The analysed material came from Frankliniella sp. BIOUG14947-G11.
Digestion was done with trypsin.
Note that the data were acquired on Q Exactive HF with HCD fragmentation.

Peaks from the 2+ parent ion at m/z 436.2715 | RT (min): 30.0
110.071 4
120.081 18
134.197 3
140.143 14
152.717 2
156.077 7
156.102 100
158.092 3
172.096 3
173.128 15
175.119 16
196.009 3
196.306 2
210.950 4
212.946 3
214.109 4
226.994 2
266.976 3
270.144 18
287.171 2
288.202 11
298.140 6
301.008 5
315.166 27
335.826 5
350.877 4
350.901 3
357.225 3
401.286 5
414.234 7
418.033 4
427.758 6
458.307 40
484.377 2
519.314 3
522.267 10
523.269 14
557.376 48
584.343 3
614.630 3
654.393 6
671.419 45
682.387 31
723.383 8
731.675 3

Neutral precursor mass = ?
870.528 Da, where the mass equals 2 times (m/z − 1.00728).

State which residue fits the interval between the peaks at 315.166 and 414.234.
The observed gap, 99.068, agrees with the residue mass of valine (V), 99.068.

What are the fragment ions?
y1 +R 175.119 | y2 +I 288.202 | y3 +L 401.286 | y4 +G 458.307 | y5 +V 557.376 | y6 +N 671.419 | b2 +K(+72.02)N 315.166 | b3 +V 414.234 | b5 +GL 584.343 | y1-NH3 158.092 | y6-NH3 654.393 | b2-NH3 298.140 | a1 173.128 | a2 287.171 | precursor-NH3^2 427.758

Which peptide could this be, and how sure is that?
K(+72.02)NVGLIR
Match probability: 0.90
Not ruled out: none

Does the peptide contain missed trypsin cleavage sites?
None present.

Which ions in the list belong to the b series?
b2, b3 and b5.

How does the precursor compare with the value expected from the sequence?
Referenced to the computed m/z of 436.2716, the error is -0.3 ppm.